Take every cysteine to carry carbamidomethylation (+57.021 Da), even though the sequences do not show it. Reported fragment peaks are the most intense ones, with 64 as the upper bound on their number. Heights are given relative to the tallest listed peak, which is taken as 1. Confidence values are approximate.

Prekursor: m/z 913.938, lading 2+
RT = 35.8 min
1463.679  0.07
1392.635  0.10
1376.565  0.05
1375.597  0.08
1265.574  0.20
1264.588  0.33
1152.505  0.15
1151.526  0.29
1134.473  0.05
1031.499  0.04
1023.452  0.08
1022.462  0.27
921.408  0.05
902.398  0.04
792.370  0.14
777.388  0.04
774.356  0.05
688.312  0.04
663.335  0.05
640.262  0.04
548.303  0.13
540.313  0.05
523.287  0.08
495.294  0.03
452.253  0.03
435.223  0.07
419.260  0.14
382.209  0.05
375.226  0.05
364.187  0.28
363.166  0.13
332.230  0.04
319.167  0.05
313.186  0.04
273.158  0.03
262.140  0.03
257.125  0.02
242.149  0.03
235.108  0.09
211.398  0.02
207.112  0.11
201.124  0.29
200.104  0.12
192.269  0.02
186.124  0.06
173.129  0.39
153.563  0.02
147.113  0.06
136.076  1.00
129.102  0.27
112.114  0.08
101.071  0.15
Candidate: SLYAQLETEEDESGKK, confident
PTMs: none
Molecular formula: C77H123N19O32
Share of listed intensity explained: 76%
Bonds covered: 12 of 15
Neutral mass: 1825.861 Da
Order not fixed by the main ion series: S1-L2, L6-E7, G14-K15
Fragment ions:
  136.076 immonium Y
  173.129 a2
  1264.588 y11
  201.124 b2
  364.187 b3
  129.102 y1-H2O
  1022.462 y9
  101.071 immonium Q
  792.370 y7
  419.260 y4
  548.303 y5
  363.166 int YAQ
  200.104 int AQ
  207.112 int YA-CO
  1392.635 y12
  235.108 int YA
  1375.597 y12-NH3
  1463.679 y13
  435.223 b4
  186.124 int GK
  147.113 y1
  663.335 y6
  1134.473 y10-NH3
  774.356 y7-H2O
  921.408 y8
  313.186 int AQL
  332.230 y3
  688.312 y12-NH3²⁺
  242.149 int QL

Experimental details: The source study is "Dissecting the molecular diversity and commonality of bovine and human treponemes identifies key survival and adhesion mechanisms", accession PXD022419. Proteolysis was carried out with trypsin. The mass spectrometer used for acquisition was Q Exactive.